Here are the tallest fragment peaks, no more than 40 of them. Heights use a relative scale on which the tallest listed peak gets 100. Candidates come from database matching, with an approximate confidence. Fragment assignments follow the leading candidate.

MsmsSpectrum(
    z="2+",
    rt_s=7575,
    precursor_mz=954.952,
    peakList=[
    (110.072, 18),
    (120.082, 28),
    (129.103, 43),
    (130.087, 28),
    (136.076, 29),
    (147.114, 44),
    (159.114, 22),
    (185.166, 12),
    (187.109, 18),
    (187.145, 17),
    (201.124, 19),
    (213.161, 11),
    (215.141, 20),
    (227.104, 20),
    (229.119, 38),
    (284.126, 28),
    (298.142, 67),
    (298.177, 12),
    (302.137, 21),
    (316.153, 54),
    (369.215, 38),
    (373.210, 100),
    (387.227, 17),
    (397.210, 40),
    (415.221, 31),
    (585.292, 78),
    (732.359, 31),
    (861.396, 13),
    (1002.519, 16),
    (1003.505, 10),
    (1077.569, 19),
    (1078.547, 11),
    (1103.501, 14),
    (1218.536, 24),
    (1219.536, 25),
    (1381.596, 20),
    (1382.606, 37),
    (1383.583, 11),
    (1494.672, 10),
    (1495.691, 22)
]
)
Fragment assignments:
147.11: y1
373.21: y3
585.29: y5
732.36: y6
861.40: y7
1103.50: y9
1218.54: y10
1381.60: y11
1494.67: y12
229.12: b2
316.15: b3
415.22: b4
129.10: y1-18
130.09: y1-17
298.14: b3-18
397.21: b4-18
201.12: a2
387.23: a4
159.11: internal SV-28
185.17: internal VL-28
187.11: internal SV
213.16: internal VL
227.10: internal PE
284.13: internal DSV-18
302.14: internal DSV
120.08: immonium F
136.08: immonium Y
1219.54: y10 13C
Putative IDs:
* LDSVLYDNQEFPDPEK - high
Mods: none
Elemental formula: C85H125N19O31
Calculated mass: 1907.8789 Da
Explained intensity: 79%
Protein: Cytochrome P450 2E1 (CYP2E1, P05181)
Position in protein: 393-408
Protein's organism: Homo sapiens
Order not fixed by the main ion series: L1-D2, N8-Q9, P12-D13, P14-E15

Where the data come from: Derived from Homo sapiens. Sample conditions: method: Q Exactive, LC-MS/MS. Fragmentation mode: HCD.